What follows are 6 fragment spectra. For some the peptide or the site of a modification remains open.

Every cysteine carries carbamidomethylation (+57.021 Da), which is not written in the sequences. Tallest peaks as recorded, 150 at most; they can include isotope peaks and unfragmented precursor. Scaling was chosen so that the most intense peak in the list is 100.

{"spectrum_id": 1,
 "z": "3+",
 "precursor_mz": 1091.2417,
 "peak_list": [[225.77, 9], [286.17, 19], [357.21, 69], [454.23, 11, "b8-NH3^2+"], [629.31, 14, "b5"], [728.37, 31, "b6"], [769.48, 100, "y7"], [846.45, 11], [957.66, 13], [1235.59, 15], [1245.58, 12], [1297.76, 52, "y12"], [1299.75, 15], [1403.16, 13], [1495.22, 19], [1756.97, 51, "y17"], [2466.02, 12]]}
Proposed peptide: AYEHKVPVYM[Oxidation]PAIGDSSIGLNMLPLLLEGK 0.60

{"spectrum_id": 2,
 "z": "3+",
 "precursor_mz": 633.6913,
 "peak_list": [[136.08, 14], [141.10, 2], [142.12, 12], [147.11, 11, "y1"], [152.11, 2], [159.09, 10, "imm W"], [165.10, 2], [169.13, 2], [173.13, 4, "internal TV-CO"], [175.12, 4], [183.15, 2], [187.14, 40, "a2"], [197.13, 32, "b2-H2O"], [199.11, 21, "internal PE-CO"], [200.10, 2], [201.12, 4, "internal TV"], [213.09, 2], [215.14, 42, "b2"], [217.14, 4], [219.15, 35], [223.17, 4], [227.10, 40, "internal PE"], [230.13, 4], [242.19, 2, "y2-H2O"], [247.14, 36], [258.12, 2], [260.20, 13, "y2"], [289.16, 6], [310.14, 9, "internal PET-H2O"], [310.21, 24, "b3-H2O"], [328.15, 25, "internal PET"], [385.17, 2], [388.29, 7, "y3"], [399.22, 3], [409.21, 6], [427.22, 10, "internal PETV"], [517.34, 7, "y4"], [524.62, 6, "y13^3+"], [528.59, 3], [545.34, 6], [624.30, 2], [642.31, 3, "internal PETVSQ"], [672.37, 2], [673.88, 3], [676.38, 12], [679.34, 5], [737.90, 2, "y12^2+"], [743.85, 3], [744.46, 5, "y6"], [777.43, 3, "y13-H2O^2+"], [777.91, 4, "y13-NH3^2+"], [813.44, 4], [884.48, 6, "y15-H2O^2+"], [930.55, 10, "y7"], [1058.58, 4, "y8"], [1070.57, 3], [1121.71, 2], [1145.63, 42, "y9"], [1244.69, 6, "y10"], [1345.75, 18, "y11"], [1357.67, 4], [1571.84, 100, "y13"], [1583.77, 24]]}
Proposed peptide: LTIPETVSQWNLEKLK 0.99

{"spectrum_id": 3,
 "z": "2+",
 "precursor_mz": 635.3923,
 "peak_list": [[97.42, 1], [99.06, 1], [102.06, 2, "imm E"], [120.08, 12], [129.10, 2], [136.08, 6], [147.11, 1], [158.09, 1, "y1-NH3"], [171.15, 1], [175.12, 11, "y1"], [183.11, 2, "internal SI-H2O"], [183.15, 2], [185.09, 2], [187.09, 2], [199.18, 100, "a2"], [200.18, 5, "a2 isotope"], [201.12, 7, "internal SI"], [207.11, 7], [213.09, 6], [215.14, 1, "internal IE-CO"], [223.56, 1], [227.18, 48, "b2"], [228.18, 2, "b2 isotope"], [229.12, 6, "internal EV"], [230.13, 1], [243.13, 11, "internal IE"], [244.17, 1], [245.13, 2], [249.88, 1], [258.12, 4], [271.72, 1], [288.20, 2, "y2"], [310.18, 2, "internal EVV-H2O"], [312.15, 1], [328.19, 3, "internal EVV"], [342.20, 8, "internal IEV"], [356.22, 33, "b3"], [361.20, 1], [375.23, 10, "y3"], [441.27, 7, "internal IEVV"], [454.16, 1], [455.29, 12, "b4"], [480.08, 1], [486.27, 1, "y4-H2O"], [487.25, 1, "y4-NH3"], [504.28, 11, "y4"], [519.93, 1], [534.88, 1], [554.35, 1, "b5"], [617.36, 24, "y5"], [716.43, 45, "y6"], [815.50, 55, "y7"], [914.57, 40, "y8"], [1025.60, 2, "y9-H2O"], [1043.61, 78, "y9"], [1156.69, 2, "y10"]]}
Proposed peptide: IIEVVVLESIR 0.99

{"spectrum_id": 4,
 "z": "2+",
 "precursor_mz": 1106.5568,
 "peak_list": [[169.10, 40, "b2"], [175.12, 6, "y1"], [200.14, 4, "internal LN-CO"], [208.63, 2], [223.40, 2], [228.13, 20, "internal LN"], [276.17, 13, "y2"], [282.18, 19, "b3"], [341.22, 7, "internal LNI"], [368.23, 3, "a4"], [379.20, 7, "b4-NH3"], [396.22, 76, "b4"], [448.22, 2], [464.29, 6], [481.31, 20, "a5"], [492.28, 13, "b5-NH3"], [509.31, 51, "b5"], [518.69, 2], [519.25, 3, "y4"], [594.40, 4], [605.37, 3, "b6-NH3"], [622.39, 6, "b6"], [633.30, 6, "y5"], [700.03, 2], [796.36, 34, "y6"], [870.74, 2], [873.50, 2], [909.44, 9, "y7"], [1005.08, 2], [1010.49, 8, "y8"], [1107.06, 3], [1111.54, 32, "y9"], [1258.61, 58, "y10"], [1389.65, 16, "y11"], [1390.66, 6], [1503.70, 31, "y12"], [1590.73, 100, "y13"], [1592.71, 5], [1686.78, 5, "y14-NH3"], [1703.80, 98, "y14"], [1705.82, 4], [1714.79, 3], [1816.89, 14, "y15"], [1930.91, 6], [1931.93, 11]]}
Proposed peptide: PALNILSNMFTTIYNNETR 0.99

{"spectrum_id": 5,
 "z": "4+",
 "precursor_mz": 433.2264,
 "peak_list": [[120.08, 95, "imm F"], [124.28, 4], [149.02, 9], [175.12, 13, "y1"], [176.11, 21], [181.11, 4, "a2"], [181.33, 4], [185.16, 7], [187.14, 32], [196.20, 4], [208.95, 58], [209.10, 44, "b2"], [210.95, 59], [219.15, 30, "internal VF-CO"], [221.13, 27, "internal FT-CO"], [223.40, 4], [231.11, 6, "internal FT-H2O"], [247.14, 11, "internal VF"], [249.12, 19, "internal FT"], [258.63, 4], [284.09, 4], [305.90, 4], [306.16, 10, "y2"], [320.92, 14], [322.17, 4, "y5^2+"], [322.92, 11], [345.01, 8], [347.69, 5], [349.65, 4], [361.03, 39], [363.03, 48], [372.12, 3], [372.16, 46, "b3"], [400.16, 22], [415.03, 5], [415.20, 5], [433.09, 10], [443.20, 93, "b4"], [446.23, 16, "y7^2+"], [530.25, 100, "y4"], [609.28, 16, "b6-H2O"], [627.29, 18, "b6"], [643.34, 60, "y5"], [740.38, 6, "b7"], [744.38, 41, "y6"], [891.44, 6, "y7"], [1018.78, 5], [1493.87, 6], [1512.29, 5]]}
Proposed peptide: AHYAPSLVFTISHMR 0.99

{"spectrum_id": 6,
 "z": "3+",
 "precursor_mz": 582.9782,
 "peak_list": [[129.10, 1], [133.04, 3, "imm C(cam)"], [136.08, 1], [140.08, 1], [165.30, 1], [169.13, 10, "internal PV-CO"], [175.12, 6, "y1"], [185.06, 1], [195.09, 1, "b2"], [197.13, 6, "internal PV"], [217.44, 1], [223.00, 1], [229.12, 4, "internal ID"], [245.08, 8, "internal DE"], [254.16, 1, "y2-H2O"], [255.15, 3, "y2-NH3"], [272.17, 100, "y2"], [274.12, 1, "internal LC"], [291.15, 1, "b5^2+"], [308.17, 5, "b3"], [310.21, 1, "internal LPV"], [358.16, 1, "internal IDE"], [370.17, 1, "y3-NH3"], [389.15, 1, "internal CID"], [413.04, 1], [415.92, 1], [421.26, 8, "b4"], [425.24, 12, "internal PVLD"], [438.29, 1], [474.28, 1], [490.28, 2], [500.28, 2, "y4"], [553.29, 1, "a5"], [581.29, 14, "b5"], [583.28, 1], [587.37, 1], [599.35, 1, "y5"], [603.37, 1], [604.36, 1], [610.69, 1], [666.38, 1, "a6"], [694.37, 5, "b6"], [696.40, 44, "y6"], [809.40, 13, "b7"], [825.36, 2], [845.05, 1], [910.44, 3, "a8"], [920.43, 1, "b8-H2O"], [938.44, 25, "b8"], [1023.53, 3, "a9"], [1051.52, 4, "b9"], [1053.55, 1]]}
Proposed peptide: HGILCIDELPVLDPR 0.99

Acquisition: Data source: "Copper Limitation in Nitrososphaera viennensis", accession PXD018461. The analysed material came from Nitrososphaera viennensis EN76. Protease for the digest: trypsin. The peptides were measured on Q Exactive Plus. Processing: isotope clusters collapsed and converted to charge 1; other peaks left as measured.